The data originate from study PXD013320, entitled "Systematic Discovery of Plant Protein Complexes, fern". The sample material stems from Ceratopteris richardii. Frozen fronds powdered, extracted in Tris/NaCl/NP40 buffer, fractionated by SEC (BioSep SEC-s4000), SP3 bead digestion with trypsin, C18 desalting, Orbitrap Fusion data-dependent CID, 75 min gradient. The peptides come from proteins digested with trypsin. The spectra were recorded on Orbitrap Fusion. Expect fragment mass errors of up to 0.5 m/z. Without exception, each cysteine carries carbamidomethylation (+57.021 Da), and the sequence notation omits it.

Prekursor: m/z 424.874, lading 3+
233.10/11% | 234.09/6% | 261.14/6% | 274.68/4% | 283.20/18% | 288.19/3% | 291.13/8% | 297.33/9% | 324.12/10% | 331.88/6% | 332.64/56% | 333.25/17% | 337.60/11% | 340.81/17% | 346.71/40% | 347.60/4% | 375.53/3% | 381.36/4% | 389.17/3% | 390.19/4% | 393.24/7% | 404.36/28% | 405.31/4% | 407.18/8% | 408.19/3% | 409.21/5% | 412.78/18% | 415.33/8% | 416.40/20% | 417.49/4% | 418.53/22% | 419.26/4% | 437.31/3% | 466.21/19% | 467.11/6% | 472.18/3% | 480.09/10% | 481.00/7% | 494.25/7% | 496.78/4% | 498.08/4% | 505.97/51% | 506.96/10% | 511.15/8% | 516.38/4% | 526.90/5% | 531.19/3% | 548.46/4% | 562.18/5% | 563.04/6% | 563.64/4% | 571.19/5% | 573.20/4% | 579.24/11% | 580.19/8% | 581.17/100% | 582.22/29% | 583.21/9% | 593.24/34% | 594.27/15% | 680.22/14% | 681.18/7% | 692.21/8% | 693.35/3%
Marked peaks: 297.33 is b6++; 337.60 is b7-H2O++; 340.81 is y6++; 346.71 is b7++; 404.36 is b8++; 409.21 is y3+; 466.21 is y4+; 467.11 is y4+ isotope; 494.25 is b5+; 581.17 is y5+; 582.22 is y5+ isotope; 593.24 is b6+; 594.27 is b6+ isotope; 680.22 is y6+; 681.18 is y6+ isotope
Possible sequences:
1) LGHGEVVDGMMK | 0.99
Elemental formula: C53H89N15O17S2
Monoisotopic mass: 1271.6002 Da
Matched intensity: 43%
Backbone bonds with an ion: 5 of 11
Order not fixed by the main ion series: L1-E5, M10-K12